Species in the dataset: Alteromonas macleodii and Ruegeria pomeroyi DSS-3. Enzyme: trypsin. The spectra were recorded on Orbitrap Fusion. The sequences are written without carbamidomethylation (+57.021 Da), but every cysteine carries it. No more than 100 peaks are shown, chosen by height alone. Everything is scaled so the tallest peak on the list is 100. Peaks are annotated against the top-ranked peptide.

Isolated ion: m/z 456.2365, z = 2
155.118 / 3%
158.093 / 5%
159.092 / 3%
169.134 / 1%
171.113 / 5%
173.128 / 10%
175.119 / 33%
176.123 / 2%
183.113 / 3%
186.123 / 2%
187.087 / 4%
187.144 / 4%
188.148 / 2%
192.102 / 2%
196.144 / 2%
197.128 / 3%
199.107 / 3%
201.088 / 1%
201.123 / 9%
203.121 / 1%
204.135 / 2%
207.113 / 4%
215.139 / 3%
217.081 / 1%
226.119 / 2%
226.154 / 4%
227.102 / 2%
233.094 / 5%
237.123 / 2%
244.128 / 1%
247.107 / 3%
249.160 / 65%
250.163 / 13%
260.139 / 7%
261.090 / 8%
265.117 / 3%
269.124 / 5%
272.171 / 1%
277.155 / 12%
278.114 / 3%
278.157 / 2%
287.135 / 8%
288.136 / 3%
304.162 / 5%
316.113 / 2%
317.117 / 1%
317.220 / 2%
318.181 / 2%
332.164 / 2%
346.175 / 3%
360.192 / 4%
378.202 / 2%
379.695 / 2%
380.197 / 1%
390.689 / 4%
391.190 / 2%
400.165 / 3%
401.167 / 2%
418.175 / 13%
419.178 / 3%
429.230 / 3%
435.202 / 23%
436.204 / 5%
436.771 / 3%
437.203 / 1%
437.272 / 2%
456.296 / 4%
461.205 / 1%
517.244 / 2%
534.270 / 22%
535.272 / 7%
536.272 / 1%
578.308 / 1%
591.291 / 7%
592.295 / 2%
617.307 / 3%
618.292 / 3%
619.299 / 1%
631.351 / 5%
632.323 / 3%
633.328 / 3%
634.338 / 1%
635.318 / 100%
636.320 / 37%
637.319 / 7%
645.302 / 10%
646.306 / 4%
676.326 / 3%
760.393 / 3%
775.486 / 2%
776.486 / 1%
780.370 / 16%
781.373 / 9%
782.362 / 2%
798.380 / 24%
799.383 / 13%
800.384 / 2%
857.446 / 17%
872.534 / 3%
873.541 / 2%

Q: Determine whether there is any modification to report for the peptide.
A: Modifications to report: none.

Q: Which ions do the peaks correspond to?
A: y_1-NH3 at 158.09 | internal-TV-CO at 173.13 | y_1 at 175.12 | y_1 iso1 at 176.12 | internal-TV-H2O at 183.11 | internal-TV at 201.12 | internal-ME-CO at 233.09 | internal-YT-CO at 237.12 | internal-YT-H2O at 247.11 | a_2 at 249.16 | a_2 iso1 at 250.16 | internal-ME at 261.09 | internal-YT at 265.12 | b_2 at 277.16 | b_2 iso1 at 278.16 | y_2-NH3 at 287.14 | y_2-NH3 iso1 at 288.14 | y_2 at 304.16 | internal-TVM at 332.16 | b_3-H2O at 360.19 | b_3 at 378.20 | y_6-H2O++ at 390.69 | y_6-H2O++ iso1 at 391.19 | y_3-NH3 at 418.18 | y_3-NH3 iso1 at 419.18 | y_3 at 435.20 | y_3 iso1 at 436.20 | y_3 iso2 at 437.20 | internal-TVME at 461.21 | y_4-NH3 at 517.24 | y_4 at 534.27 | y_4 iso1 at 535.27 | y_4 iso2 at 536.27 | y_5-H2O at 617.31 | y_5-NH3 at 618.29 | y_5-NH3 iso1 at 619.30 | y_5 at 635.32 | y_5 iso1 at 636.32 | y_5 iso2 at 637.32 | y_6-H2O at 780.37 | y_6-H2O iso1 at 781.37 | y_6 at 798.38 | y_6 iso1 at 799.38 | y_6 iso2 at 800.38

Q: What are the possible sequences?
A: LYTVMER
Match confidence: 99%

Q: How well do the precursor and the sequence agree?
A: The error is +0.2 ppm, given a calculated m/z of 456.2364.

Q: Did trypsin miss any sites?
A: The peptide contains none.

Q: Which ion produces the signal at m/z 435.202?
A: That's y_3 at m/z 435.202, in other words the last 3 residues (MER), charge 1+.